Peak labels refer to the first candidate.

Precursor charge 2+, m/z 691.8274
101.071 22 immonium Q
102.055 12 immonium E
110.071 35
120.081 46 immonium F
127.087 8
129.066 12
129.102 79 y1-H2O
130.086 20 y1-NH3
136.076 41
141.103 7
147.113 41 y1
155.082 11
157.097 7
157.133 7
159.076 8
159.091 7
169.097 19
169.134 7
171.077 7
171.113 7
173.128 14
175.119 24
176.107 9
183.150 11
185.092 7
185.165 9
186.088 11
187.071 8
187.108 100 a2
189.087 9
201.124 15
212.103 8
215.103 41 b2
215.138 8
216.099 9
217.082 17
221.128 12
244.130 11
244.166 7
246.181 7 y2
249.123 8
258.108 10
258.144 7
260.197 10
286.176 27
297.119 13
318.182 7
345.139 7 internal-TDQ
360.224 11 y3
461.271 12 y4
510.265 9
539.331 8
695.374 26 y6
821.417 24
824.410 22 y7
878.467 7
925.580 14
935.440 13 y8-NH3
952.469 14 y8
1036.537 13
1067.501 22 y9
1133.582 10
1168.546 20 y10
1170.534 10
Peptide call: DVTDQESFTNVK
Confidence in the match: 99%
Modifications: none
Precursor error: +3.0 ppm
Cleavages seen: 9 of 11
Observed mass: 1381.640 Da
Cleavage: one end was not made by the enzyme
Order taken from the database: D1-V2, S7-F8

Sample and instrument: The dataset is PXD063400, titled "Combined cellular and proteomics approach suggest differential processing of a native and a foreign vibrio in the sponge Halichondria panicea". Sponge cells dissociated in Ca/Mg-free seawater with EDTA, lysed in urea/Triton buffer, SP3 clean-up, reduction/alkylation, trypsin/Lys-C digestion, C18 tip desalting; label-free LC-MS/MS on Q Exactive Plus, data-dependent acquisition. Protein digestion was performed with trypsin. Tandem mass spectra were obtained on Q Exactive Plus by means of HCD fragmentation.